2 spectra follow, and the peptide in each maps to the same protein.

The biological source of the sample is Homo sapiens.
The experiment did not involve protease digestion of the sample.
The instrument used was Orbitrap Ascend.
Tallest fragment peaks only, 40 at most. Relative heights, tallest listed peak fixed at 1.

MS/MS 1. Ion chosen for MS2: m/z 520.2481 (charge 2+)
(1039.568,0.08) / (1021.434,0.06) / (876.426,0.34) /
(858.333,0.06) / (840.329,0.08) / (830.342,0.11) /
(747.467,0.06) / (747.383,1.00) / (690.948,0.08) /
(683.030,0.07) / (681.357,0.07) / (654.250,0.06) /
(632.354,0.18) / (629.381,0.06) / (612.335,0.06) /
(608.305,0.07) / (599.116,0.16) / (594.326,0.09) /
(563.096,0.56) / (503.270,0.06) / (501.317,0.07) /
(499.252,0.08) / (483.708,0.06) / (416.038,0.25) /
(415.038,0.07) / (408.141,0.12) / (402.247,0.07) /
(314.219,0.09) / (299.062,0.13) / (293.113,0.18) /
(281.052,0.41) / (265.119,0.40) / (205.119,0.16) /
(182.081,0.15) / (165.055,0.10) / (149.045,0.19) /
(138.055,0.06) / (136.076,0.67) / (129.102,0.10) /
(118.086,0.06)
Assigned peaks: y1 at 118.086, imm(Y) at 136.076, a2 at 265.119, b2 at 293.113, y3 at 402.247, b3 at 408.141, y4 at 501.317, y5 at 632.354, y6 at 747.383, y7 at 876.426
Best candidate: YEDMVRQV
Confidence: very high, 99%

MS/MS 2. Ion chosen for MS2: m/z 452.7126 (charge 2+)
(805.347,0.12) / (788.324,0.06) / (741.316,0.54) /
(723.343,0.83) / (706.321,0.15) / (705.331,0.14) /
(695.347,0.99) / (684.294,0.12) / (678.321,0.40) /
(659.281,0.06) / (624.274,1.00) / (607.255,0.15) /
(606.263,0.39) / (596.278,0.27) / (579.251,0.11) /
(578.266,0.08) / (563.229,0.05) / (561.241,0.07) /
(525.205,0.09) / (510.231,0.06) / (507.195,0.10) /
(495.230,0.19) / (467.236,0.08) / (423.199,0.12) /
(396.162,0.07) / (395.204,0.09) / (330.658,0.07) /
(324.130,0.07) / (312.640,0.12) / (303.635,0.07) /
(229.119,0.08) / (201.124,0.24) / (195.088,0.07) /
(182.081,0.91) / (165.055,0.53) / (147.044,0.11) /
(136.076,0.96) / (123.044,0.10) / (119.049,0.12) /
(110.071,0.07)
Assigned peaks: imm(H) at 110.071, imm(Y) at 136.076, y1 at 182.081, GH internal at 195.088, a2 at 201.124, b2 at 229.119, b6-H2O++ at 303.635, b6++ at 312.640, EGH internal at 324.130, a4 at 395.204, GHSN internal at 396.162, b4 at 423.199, b5 at 510.231, a6 at 596.278, b6-H2O at 606.263, b6 at 624.274, y6-NH3 at 659.281, a7 at 695.347, b7-H2O at 705.331, b7-NH3 at 706.321, b7 at 723.343, y7-NH3 at 788.324, y7 at 805.347
Best candidate: VEGHSNVY
Confidence: very high, 99%

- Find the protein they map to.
  Ferroptosis suppressor protein 1 (AIFM2, Q9BRQ8).

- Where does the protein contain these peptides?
  YEDMVRQV (132-139), VEGHSNVY (274-281).

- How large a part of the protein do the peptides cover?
  The covered part amounts to 16 of 373 residues (4%).